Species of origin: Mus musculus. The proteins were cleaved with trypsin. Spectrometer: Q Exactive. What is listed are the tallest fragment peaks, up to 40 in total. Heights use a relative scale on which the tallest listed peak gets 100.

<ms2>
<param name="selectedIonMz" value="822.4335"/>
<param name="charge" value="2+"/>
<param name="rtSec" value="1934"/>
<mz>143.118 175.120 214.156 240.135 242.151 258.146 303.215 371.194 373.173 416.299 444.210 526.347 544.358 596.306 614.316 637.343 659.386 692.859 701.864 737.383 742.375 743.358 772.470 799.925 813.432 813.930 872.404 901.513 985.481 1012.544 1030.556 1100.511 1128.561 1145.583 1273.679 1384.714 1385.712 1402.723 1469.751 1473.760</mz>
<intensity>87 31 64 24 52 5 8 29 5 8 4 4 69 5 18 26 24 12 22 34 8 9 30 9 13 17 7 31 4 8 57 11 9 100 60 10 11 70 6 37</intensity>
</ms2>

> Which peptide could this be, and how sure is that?
(+57.02)-IAEKDEEIDQLKR
Reliability: very likely

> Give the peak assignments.
143.118 (a1) | 175.120 (y1) | 214.156 (a2) | 240.135 (internal EK-H2O) | 242.151 (b2) | 258.146 (internal EK) | 303.215 (y2) | 371.194 (b3) | 373.173 (internal EKD) | 416.299 (y3) | 444.210 (internal AEKD) | 526.347 (y4-H2O) | 544.358 (y4) | 596.306 (b5-H2O) | 614.316 (b5) | 637.343 (y10^2) | 659.386 (y5) | 692.859 (y11-H2O^2) | 701.864 (y11^2) | 737.383 (y12^2) | 743.358 (b6) | 772.470 (y6) | 813.432 (prec-H2O^2) | 813.930 (prec-NH3^2) | 872.404 (b7) | 901.513 (y7) | 985.481 (b8) | 1012.544 (y8-H2O) | 1030.556 (y8) | 1100.511 (b9) | 1128.561 (y9-NH3) | 1145.583 (y9) | 1273.679 (y10) | 1384.714 (y11-H2O) | 1385.712 (y11-H2O iso1) | 1402.723 (y11) | 1469.751 (b12) | 1473.760 (y12)

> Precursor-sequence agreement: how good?
The calculated m/z is 822.4336, so the error is -0.1 ppm.

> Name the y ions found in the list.
y1, y2, y3, y4, y5, y6, y7, y8, y9, y10, y11 and y12.